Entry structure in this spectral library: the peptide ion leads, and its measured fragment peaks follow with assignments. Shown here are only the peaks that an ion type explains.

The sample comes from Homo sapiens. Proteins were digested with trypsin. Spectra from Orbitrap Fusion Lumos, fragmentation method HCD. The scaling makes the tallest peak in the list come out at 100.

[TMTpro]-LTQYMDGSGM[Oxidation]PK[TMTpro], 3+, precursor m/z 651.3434
136.075	27	imm. Y
247.074	3	internal MD
274.690	22	y2^2+
304.095	3	internal MDG
305.214	9	cleaved tag
390.303	5	a1
410.137	4	internal YMD
418.298	25	b1
451.320	27	y1
501.335	5	b2-H2O
519.346	11	b2
548.372	100	y2
619.409	4	a3
629.394	5	b3-H2O
631.409	3	y3-CH4SO
647.404	47	b3
688.430	4	y4-CH4SO
752.430	3	y4
782.472	7	a4
793.442	4	b4-NH3
810.467	37	b4
913.512	2	a5
941.508	9	b5
947.510	2	y7-CH4SO
1056.535	9	b6
1113.556	3	b7
1257.611	3	b9
Certainty: 99%

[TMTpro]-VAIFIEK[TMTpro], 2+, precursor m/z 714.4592
305.214	39	cleaved tag
332.197	4	internal AIF
376.287	36	a1
404.282	89	b1
445.282	3	internal AIFI
447.325	4	a2
451.319	68	y1
475.319	100	b2
560.408	14	a3
562.353	9	y2-H2O
580.362	59	y2
588.403	91	b3
693.446	51	y3
705.453	9	precursor-H2O^2+
707.478	10	a4
735.472	76	b4
820.563	3	a5
840.514	78	y4
848.556	49	b5
949.601	4	a6
953.599	29	y5
977.596	40	b6
1024.635	68	y6
Certainty: 99%

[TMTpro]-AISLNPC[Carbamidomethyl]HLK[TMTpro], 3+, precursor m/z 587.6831
110.071	43	imm. H
223.155	6	internal HL-CO
230.096	16	internal PC[Carbamidomethyl]-CO
251.150	7	internal HL
258.091	12	internal PC[Carbamidomethyl]
298.097	5	internal C[Carbamidomethyl]H
305.214	8	cleaved tag
348.257	4	a1
351.235	34	y3^2+
376.252	24	b1
395.150	9	internal PC[Carbamidomethyl]H
431.251	11	y4^2+
451.320	91	y1
461.341	4	a2
479.777	34	y5^2+
489.336	34	b2
508.234	4	internal PC[Carbamidomethyl]HL
536.799	4	y6^2+
548.374	3	a3
558.357	18	b3-H2O
564.404	81	y2
576.368	60	b3
582.009	5	precursor-NH3^3+
599.322	7	b8^2+
661.457	8	a4
671.442	13	b4-H2O
689.452	43	b4
701.463	55	y3
775.500	13	a5
803.495	100	b5
861.494	14	y4
958.547	33	y5
1032.583	8	a7
1060.578	20	b7
1072.590	6	y6
Certainty: 99%

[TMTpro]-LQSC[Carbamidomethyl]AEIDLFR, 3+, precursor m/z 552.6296
120.081	7	imm. F
158.092	5	y1-NH3
173.092	4	internal AE-CO
175.119	26	y1
201.087	5	internal AE
201.123	4	internal ID-CO
229.118	3	internal ID
248.070	4	internal SC[Carbamidomethyl]
305.160	12	y2-NH3
305.214	21	cleaved tag
322.187	13	y2
361.117	4	internal C[Carbamidomethyl]AE
390.303	13	a1
418.244	4	y3-NH3
418.298	100	b1
429.198	5	internal AEID
435.271	53	y3
518.362	3	a2
533.273	5	y4-NH3
546.357	54	b2
550.298	54	y4
605.395	4	a3
615.378	19	b3-H2O
633.389	31	b3
663.382	59	y5
774.414	12	y6-H2O
776.400	3	b4-NH3
792.424	58	y6
845.449	3	y7-H2O
863.461	62	y7
993.498	12	b6
1023.491	9	y8
1092.512	3	y9-H2O
1110.524	14	y9
Certainty: 99%

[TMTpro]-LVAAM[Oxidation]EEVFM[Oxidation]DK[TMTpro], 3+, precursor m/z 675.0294
120.081	27	imm. F
241.082	7	internal EE-H2O
259.074	7	internal M[Oxidation]E-H2O
259.092	9	internal EE
277.085	19	internal M[Oxidation]E
305.214	17	cleaved tag
325.196	7	y3-CH4SO^2+
348.122	8	internal AM[Oxidation]E
357.195	7	y3^2+
390.304	8	a1
398.730	8	y4-CH4SO^2+
406.128	7	internal M[Oxidation]EE
418.299	48	b1
430.730	9	y4^2+
451.320	60	y1
517.367	39	b2
566.347	62	y2
588.404	58	b3
649.385	30	y3-CH4SO
659.442	100	b4
713.383	26	y3
742.480	7	b5-CH4SO
796.453	34	y4-CH4SO
806.477	22	b5
860.451	26	y4
895.522	9	y5-CH4SO
935.519	13	b6
959.518	6	y5
1000.564	13	b7-CH4SO
1064.562	24	b7
1163.630	6	b8
Certainty: 99%